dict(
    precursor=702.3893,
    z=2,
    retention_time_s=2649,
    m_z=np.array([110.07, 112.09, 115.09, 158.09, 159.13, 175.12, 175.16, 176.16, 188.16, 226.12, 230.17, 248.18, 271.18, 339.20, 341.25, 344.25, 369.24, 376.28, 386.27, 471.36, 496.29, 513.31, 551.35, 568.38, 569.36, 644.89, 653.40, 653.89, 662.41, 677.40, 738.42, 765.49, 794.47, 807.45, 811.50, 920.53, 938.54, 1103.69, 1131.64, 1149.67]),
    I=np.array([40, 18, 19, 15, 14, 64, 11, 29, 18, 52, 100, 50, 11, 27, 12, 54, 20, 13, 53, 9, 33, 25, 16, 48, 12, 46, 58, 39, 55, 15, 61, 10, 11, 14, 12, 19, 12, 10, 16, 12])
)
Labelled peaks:
175.12: y1
513.31: y4
738.42: y6
386.27: b1
158.09: y1-NH3
271.18: y2-NH3
496.29: y4-NH3
807.45: y7-H3PO4
920.53: y8-H3PO4
568.38: b3-H3PO4
471.36: a2
653.40: precursor-H3PO4++
339.20: int. PQI
112.09: imm. R-NH3
230.17: tag ion
Leading candidate: (+229.16)-RLS(+79.97)PQPQIR
Probability correct: 99%
Modifications: a TMT 6/10/11-plex tag on the N-terminus and phosphorylation on S3; Formula: C55[13C]4H104N18[15N]O18P; Calculated mass: 1402.7649 Da; From protein: Coiled-coil domain-containing protein 14 (CCDC14, Q49A88); Species: Homo sapiens; Observed mass: 1402.764 Da

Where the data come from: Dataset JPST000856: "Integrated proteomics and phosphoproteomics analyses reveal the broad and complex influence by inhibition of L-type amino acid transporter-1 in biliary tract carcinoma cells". Species sampled: Homo sapiens. Conditions of this sample: strain: KKU-100; material: biliary tract cancer cells; extract: IMAC phosphopeptide enrichment. The digest was prepared with trypsin. Measured on Q Exactive.